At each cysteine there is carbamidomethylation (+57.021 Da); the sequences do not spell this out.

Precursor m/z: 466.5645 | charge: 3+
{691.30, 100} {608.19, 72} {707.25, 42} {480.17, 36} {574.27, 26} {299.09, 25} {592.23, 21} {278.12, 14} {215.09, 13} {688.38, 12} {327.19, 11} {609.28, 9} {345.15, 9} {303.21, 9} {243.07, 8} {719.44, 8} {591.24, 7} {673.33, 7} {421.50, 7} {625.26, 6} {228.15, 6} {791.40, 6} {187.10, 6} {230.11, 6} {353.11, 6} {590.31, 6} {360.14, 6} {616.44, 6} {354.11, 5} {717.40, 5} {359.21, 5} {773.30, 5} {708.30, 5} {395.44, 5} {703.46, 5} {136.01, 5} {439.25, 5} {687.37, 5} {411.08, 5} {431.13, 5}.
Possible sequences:
1. KFNDSVVQSDMK [0.90]
Modified residues: none; Precursor mass error: +4.3 ppm; Explained intensity: 65%; Bond coverage: 5 of 11; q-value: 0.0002; Precursor neutral mass: 1396.672 Da
Peaks accounted for:
{691.30, 100}[b6] {608.19, 72}[y5] {707.25, 42}[y6] {480.17, 36}[y4] {574.27, 26}[b5-H2O] {299.09, 25}[unassigned] {592.23, 21}[b5] {278.12, 14}[y2] {215.09, 13}[unassigned] {688.38, 12}[unassigned] {327.19, 11}[unassigned] {609.28, 9}[y5 isotope] {345.15, 9}[y6-H2O^2] {303.21, 9}[unassigned] {243.07, 8}[unassigned] {719.44, 8}[unassigned] {591.24, 7}[y5-NH3] {673.33, 7}[b6-H2O] {421.50, 7}[unassigned] {625.26, 6}[unassigned] {228.15, 6}[unassigned] {791.40, 6}[unassigned] {187.10, 6}[unassigned] {230.11, 6}[unassigned] {353.11, 6}[unassigned] {590.31, 6}[y5-H2O] {360.14, 6}[unassigned] {616.44, 6}[unassigned] {354.11, 5}[unassigned] {717.40, 5}[unassigned] {359.21, 5}[unassigned] {773.30, 5}[b7-NH3] {708.30, 5}[y6 isotope] {395.44, 5}[unassigned] {703.46, 5}[unassigned] {136.01, 5}[unassigned] {439.25, 5}[unassigned] {687.37, 5}[unassigned] {411.08, 5}[unassigned] {431.13, 5}[unassigned].

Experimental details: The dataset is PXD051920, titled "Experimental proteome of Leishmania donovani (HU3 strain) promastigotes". organism=Leishmania donovani. Digestion protease: trypsin. Mass spectrometer used: LTQ Orbitrap Velos. MS2 resolution: low (0.5 m/z tolerance).